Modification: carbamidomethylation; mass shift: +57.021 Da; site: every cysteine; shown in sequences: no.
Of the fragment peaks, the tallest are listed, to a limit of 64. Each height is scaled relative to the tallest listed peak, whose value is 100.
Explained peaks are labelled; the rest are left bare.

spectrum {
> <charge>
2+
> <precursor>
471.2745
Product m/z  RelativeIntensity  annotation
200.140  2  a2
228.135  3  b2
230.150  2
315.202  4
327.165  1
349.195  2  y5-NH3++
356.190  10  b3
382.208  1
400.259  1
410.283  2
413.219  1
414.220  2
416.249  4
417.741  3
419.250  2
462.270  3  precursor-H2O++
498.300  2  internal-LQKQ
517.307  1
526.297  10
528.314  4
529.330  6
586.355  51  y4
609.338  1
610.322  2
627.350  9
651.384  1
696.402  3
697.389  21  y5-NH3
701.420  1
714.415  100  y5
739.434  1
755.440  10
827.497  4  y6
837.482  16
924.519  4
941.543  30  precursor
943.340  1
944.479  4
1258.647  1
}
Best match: NLQKQPK(+86.04)
Estimated confidence: toss-up, 45%
Not ruled out: NLQK(+86.04)QPK, toss-up, 45%
These differ only in where the modification sits.
Protein match: Serine/threonine-protein kinase PAK 2 (Pak2, Q8CIN4)
Taxon: Mus musculus

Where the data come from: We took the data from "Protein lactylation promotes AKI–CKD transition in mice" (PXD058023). The sample analysed here came from Mus musculus. Conditions of this sample: material: kidney. Protease used: trypsin. These spectra were measured on timsTOF Pro. Multiply charged fragments may be listed at their singly charged m/z, since the data were charge-deconvoluted.